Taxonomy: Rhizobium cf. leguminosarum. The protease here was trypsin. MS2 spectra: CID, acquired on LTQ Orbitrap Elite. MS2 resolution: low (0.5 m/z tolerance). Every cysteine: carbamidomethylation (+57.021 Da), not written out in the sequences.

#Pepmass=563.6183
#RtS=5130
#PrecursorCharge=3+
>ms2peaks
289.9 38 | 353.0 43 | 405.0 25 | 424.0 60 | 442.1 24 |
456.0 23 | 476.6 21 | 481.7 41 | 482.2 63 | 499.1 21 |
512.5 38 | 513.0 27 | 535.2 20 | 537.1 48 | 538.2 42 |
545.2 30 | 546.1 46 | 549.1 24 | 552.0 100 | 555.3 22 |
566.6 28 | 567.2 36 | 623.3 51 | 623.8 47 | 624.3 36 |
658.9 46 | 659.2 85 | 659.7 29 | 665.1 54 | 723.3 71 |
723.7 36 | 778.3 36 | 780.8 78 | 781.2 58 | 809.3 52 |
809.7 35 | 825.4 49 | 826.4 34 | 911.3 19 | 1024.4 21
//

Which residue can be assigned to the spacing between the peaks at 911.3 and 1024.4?
Here the gap is 113.1, a match for leucine or isoleucine (L/I) with its residue mass of 113.1.

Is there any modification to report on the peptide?
The answer is no.

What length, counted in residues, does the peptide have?
The peptide has 15 residues.

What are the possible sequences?
AGDGNFHVLLLFDDR (99%)

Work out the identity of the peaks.
y2 289.9
y3 405.0
y4 552.0
y5 665.1
y6 778.3
y12^2+ 723.3
y13^2+ 780.8
y14^2+ 809.3
b9 911.3
b9^2+ 456.0
b10 1024.4
b10^2+ 512.5
y4-NH3 535.2
y9-H2O^2+ 555.3
y12-H2O^3+ 476.6
b6-NH3 545.2

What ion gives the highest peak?
Peak at m/z 552.0, assigned y4: the last 4 residues (FDDR), charge 1+.